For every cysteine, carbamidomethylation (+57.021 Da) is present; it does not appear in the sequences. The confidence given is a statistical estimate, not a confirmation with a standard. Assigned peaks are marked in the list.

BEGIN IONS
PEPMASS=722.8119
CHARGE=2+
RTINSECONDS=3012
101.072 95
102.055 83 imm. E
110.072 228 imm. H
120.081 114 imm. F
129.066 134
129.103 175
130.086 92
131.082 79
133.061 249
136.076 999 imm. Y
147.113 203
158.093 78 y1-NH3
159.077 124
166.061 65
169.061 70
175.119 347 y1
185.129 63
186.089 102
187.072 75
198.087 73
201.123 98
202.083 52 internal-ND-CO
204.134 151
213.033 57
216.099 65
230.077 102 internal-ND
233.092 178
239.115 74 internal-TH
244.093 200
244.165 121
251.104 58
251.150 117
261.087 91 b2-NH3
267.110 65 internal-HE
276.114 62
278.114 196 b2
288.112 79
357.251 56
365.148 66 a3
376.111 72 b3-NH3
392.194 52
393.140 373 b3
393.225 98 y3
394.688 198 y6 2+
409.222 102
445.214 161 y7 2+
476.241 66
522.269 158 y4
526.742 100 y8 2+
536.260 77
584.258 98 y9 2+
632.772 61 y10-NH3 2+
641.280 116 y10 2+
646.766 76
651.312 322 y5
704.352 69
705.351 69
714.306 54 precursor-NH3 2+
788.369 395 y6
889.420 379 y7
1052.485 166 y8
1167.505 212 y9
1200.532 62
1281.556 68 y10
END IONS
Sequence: YNDYTHEEFAR, secure, 99%
Chemical formula: C64H85N17O22
Monoisotopic mass: 1443.6055 Da
Precursor error: +2.6 ppm
Source protein: Putative phospholipase B-like 3 (Y54F10AM.8, Q9BL07)
Species: Caenorhabditis elegans
Observed mass: 1443.609 Da

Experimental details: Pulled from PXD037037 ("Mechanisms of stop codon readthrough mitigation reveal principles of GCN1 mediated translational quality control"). Species listed for the study: Caenorhabditis elegans and Homo sapiens. The peptides result from digestion with trypsin. Instrument: Q Exactive HF; fragmentation: HCD.